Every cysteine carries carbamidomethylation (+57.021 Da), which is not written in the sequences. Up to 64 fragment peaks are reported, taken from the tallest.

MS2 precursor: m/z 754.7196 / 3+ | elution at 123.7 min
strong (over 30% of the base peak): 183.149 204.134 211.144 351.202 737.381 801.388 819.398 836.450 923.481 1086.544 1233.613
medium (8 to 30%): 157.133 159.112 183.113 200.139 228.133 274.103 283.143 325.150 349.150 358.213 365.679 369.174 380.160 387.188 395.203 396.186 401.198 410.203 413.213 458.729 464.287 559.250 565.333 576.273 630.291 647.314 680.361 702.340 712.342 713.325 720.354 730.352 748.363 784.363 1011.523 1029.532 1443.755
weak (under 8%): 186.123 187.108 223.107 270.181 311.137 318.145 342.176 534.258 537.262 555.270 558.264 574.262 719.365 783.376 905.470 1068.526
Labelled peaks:
internal PL-CO 183.149
y2-H2O+ 186.123
y2-NH3+ 187.108
a2+ 200.139
y2+ 204.134
internal PL 211.144
b2+ 228.133
internal GDT 274.103
internal FY-CO 283.143
internal FY 311.137
b3-NH3+ 325.150
b3+ 342.176
internal NAY 349.150
y3+ 351.202
internal PLF 358.213
internal GDTL 387.188
b4-H2O+ 395.203
b4-NH3+ 396.186
b4+ 413.213
y4+ 464.287
b5-H2O+ 558.264
b5-NH3+ 559.250
y5+ 565.333
b5+ 576.273
b6-NH3+ 630.291
b6+ 647.314
y6+ 680.361
y7-H2O+ 719.365
y7-NH3+ 720.354
b7-H2O+ 730.352
y7+ 737.381
b7+ 748.363
b8-H2O+ 801.388
b8+ 819.398
y8+ 836.450
y9-H2O+ 905.470
y9+ 923.481
b10-H2O+ 1011.523
b10+ 1029.532
y10-H2O+ 1068.526
y10+ 1086.544
y11+ 1233.613
y13+ 1443.755
Rank 1: QVNAYATAPLFYSVGDTLFGK (0.99)
PTMs: none
Molecular formula: C106H156N24O31
Cleavages seen: 17 of 20
Taxon: Streptococcus mutans
Precursor neutral mass: 2261.137 Da
Residues whose order the peaks leave open: Q1-V2, P9-L10, G20-K21

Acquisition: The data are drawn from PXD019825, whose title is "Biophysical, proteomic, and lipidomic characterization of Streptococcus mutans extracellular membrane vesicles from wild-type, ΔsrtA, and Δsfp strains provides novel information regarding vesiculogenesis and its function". Source species: Streptococcus mutans serotype C. Digestion enzyme: trypsin. The mass spectrometer was Q Exactive HF.